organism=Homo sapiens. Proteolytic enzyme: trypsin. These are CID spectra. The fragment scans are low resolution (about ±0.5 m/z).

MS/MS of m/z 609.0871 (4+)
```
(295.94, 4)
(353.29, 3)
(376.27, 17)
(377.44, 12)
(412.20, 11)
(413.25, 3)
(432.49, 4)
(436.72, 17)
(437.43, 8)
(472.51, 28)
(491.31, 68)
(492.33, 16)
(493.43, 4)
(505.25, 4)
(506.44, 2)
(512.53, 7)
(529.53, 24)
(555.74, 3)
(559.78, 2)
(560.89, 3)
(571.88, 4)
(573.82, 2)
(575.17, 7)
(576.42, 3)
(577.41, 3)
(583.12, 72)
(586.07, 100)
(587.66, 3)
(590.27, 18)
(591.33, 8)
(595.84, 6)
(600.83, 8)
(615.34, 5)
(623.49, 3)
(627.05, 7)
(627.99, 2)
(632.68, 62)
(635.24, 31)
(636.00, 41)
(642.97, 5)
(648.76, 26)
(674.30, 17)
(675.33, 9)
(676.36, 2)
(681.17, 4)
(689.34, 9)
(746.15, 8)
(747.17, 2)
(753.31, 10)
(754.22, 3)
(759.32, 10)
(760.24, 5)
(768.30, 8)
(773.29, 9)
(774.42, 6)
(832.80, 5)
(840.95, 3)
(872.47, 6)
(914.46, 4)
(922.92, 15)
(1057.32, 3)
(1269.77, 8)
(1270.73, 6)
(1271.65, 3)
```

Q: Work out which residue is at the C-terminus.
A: Lysine (K).

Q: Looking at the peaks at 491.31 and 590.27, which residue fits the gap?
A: The gap is 98.96, which matches valine (V), residue mass 99.07.

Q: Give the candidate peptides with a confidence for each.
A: (+229.16)-SPTDEIANLVPSVQYVDK(+229.16) (confidence 99%)

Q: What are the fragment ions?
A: 376.27 (y1), 436.72 (b6^2), 472.51 (b7^2), 491.31 (y2), 492.33 (y2 M+1), 529.53 (b8^2), 583.12 (y8^2), 586.07 (b9^2), 590.27 (y3), 591.33 (y3 M+1), 632.68 (y9^2), 635.24 (b10^2), 689.34 (y10^2), 746.15 (y11^2), 753.31 (y4), 754.22 (y4 M+1), 759.32 (b5), 760.24 (b5 M+1), 840.95 (b14^2), 872.47 (b6), 922.92 (b15^2), 1269.77 (b10), 1270.73 (b10 M+1)

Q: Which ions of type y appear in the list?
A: y1, y2, y3, y4, y8, y9, y10 and y11.

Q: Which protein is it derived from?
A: Adenylate cyclase type 9 (ADCY9, O60503), residues 1273 to 1290.

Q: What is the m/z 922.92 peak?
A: m/z 922.92 corresponds to b15^2, i.e. the first 15 residues (SPTDEIANLVPSVQY), charge 2+.